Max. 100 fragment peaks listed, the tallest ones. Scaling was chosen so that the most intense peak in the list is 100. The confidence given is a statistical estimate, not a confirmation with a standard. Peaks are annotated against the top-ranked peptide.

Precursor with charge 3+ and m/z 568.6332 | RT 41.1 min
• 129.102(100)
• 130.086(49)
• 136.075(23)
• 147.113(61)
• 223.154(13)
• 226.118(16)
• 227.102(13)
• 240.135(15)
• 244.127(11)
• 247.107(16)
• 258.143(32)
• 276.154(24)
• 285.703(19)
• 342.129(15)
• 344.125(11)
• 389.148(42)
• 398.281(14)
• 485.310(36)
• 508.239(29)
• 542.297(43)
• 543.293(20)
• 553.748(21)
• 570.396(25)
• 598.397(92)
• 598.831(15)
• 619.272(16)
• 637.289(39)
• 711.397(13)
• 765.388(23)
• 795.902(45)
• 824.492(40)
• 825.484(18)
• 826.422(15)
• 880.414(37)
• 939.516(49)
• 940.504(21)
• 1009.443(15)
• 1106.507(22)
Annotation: {"y(1)-H2O": 129.102, "y(1)-NH3": 130.086, "y(1)": 147.113, "int PE": 227.102, "y(2)-H2O": 258.143, "y(2)": 276.154, "int PED": 342.129, "b(4)": 398.281, "y(4)": 508.239, "y(9)²⁺": 553.748, "a(6)": 570.396, "b(6)": 598.397, "b(11)²⁺": 598.831, "y(5)-H2O": 619.272, "y(5)": 637.289, "y(6)": 765.388, "y(14)²⁺": 795.902, "b(8)": 824.492, "y(7)": 880.414, "b(9)": 939.516, "y(8)": 1009.443, "y(9)": 1106.507}
Candidates:
1) LGGK[Trimethyl]LSPEDKETMEK: high
Molecular formula: C73H126N18O26S
Theoretical neutral mass: 1702.8811 Da
Error: -2.0 ppm
Taxon: Rattus norvegicus
Precursor neutral mass: 1702.878 Da
Order not shown by the fragments: G2-K4, L5-S6, T12-M13

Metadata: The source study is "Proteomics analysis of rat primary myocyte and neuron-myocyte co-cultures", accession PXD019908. Biological source: Rattus norvegicus. The protease here was trypsin. The instrument used was Q Exactive.